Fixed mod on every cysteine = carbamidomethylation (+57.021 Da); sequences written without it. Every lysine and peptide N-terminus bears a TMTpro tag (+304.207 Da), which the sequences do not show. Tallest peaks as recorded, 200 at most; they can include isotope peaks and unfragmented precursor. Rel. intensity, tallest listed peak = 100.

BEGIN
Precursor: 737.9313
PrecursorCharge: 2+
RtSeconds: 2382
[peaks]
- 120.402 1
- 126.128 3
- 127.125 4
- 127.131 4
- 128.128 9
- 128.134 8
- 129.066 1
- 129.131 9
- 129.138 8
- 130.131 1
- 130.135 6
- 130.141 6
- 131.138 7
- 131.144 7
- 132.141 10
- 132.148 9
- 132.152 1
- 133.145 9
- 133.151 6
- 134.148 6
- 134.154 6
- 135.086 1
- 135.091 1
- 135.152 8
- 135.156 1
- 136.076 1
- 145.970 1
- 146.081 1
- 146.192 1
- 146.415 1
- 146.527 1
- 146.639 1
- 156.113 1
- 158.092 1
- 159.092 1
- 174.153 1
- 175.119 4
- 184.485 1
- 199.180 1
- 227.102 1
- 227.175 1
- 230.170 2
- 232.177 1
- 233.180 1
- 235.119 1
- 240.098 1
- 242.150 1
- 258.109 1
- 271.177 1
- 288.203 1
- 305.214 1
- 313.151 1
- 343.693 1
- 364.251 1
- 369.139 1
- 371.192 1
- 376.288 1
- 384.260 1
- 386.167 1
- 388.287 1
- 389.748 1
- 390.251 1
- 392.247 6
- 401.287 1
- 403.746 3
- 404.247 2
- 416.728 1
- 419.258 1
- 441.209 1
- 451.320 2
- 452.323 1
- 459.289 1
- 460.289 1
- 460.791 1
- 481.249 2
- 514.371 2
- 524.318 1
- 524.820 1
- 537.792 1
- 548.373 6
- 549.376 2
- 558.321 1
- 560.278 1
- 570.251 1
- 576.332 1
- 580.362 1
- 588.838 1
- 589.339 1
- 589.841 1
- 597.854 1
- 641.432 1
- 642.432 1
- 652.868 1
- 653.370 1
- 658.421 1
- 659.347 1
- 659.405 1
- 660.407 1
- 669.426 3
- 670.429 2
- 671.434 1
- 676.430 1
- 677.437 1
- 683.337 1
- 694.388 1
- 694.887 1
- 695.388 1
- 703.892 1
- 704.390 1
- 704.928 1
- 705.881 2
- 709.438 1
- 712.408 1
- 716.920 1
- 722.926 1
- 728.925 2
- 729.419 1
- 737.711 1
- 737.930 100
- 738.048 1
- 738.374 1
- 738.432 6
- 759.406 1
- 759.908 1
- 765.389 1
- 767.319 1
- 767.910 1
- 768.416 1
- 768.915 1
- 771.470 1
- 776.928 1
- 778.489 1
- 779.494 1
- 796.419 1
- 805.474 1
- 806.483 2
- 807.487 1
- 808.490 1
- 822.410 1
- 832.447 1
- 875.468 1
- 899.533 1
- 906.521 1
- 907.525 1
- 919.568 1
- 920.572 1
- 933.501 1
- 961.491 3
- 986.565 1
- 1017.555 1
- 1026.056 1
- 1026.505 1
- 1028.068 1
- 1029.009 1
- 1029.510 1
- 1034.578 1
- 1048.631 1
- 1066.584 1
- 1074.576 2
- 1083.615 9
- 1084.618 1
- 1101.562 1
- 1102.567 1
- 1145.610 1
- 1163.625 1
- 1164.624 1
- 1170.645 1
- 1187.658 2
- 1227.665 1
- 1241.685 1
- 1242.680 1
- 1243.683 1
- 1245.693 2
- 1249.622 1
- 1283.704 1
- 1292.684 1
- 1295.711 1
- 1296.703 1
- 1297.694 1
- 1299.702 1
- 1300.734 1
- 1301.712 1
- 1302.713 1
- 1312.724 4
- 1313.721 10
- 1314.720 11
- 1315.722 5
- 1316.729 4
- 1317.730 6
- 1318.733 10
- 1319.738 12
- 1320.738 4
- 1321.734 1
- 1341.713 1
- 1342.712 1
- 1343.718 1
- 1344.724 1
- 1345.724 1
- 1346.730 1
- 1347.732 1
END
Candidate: SPSQQEILLR
Confidence in the match: 0.99
Chemical formula: C58[13C]7H112N16[15N]2O20 | Monoisotopic mass: 1473.8476 Da | Error: +0.3 ppm | Intensity explained: 63% | Backbone bonds with an ion: 9 of 9 | Protein match: Diacylglycerol lipase-alpha (Dagla, Q6WQJ1) | Residues: 954-963 | Order not shown by the fragments: none
Explained peaks:
| m/z | ion |
|---|---|
| 175.119 | y1 |
| 288.203 | y2 |
| 401.287 | y3 |
| 514.371 | y4 |
| 771.470 | y6 |
| 899.533 | y7 |
| 986.565 | y8 |
| 1083.615 | y9 |
| 392.247 | b1 |
| 576.332 | b3 |
| 704.390 | b4 |
| 832.447 | b5 |
| 961.491 | b6 |
| 1074.576 | b7 |
| 1187.658 | b8 |
| 1300.734 | b9 |
| 158.092 | y1-NH3 |
| 271.177 | y2-NH3 |
| 384.260 | y3-NH3 |
| 1066.584 | y9-NH3 |
| 558.321 | b3-H2O |
| 364.251 | a1 |
| 933.501 | a6 |
| 728.925 | prec-H2O++ |
| 737.930 | prec++ |
| 313.151 | PSQ internal |
| 371.192 | QEI internal |
| 386.167 | QQE internal |
| 441.209 | PSQQ internal |
| 570.251 | PSQQE internal |
| 683.337 | PSQQEI internal |
| 305.214 | tag ion |
| 126.128 | tag reporter |
| 127.125 | tag reporter |
| 127.131 | tag reporter |
| 128.128 | tag reporter |
| 128.134 | tag reporter |
| 129.131 | tag reporter |
| 129.138 | tag reporter |
| 130.131 | tag reporter |
| 130.135 | tag reporter |
| 130.141 | tag reporter |
| 131.138 | tag reporter |
| 131.144 | tag reporter |
| 132.141 | tag reporter |
| 132.148 | tag reporter |
| 132.152 | tag reporter |
| 133.145 | tag reporter |
| 133.151 | tag reporter |
| 134.148 | tag reporter |
| 134.154 | tag reporter |
| 135.152 | tag reporter |
| 135.156 | tag reporter |
| 738.432 | prec++ isotope |
| 1084.618 | y9 isotope |

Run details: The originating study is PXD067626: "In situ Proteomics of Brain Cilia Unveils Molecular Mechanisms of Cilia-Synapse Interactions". The biological material was derived from Mus musculus. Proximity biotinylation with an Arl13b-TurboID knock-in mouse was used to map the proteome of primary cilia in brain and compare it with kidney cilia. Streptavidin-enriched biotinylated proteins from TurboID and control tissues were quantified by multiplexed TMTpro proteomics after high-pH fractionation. Sample details: extract: streptavidin-enriched biotinylated proteins; fraction: fraction 5. The digesting enzyme was trypsin. Method used for fragmentation: HCD.